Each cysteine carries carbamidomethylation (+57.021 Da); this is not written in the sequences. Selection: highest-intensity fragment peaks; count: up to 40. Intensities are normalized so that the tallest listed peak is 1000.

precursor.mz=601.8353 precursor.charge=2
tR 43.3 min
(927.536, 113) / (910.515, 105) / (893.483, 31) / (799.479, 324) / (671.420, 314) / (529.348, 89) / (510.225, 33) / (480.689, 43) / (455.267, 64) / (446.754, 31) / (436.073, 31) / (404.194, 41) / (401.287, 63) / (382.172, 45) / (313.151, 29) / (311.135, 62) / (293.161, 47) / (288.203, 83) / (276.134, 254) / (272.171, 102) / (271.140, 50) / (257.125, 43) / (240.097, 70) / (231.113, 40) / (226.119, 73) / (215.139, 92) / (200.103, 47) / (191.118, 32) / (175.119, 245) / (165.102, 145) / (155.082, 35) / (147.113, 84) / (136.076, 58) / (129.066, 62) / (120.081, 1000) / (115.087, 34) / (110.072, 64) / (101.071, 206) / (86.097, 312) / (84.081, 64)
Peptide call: GAFQQAAQILR
Confidence in the match: 99%
PTMs: none
Calculated mass: 1201.6568 Da
Precursor mass error: -0.6 ppm
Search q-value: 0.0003
Matched peaks: 175.119 = y1 | 288.203 = y2 | 401.287 = y3 | 529.348 = y4 | 671.420 = y6 | 799.479 = y7 | 927.536 = y8 | 129.066 = b2 | 276.134 = b3 | 404.194 = b4 | 910.515 = y8-NH3 | 101.071 = a2 | 200.103 = internal-QA | 257.125 = internal-QQ | 271.140 = internal-QAA | 86.097 = L/I immonium | 120.081 = F immonium

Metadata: The sample comes from Canis lupus familiaris. 48 h serum-free DMEM conditioned medium; TCA/deoxycholate precipitation, DTT/IAA, trypsin digestion; EASY-nLC 1200 C18 2 h gradient; Q Exactive Plus DDA top-12. Proteins were digested with trypsin. MS instrument: Q Exactive Plus.